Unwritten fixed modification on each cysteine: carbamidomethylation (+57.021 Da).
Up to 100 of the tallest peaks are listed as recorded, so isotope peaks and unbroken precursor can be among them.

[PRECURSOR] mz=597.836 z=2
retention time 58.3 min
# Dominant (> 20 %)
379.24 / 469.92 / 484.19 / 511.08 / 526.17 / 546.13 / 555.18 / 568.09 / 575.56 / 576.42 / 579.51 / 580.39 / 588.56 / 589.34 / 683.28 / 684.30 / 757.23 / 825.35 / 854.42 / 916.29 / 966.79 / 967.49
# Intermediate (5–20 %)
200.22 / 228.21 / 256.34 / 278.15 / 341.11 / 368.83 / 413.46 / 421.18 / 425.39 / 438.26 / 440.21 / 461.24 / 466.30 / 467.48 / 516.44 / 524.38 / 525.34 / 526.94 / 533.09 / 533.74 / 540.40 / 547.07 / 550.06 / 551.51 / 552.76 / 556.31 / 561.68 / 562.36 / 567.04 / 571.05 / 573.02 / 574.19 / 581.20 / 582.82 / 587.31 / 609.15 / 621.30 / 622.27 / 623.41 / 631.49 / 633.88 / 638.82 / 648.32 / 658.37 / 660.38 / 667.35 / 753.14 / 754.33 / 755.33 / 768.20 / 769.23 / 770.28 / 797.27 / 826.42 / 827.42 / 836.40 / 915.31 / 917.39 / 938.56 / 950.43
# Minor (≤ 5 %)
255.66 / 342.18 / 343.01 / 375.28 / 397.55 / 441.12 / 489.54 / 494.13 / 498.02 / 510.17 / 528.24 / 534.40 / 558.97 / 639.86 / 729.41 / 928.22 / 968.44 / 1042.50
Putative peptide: NIIGLQMGTNK(+6.02)
Certainty: 99%
PTMs: a heavy SILAC label on K11
Molecular formula: C44[13C]6H89N15O16S
Share of listed intensity explained: 30%
Bond coverage: 7 of 10
Protein match: Calponin-1 (Cnn1, Q08091)
Species: Mus musculus
Observed mass: 1193.657 Da
Order taken from the database: N1-I2, Q6-M7, T9-N10
Fragment matches: 484.19: y9²⁺, 967.49: y9, 588.56: parent-H2O²⁺, 854.42: y8, 684.30: y6, 770.28: b7, 341.11: b3, 228.21: b2, 622.27: b6-NH3, 621.30: b6-H2O, 797.27: y7, 836.40: y8-H2O, 950.43: y9-NH3, 623.41: b6-NH3 M+1, 827.42: b8, 1042.50: b10, 968.44: y9 M+1

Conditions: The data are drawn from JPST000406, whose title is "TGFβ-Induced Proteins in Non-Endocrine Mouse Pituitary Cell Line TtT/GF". The biological source of the sample is Mus musculus. Recorded for this sample: strain: TtT/GF; material: cultured cells; silac mix: vehicle (light) and SB431542 TGFβ receptor I inhibitor (heavy); fraction: fraction 19. Digested with trypsin. The instrument used was LTQ Orbitrap. Fragments were measured at unit resolution, so match them within 0.5 m/z.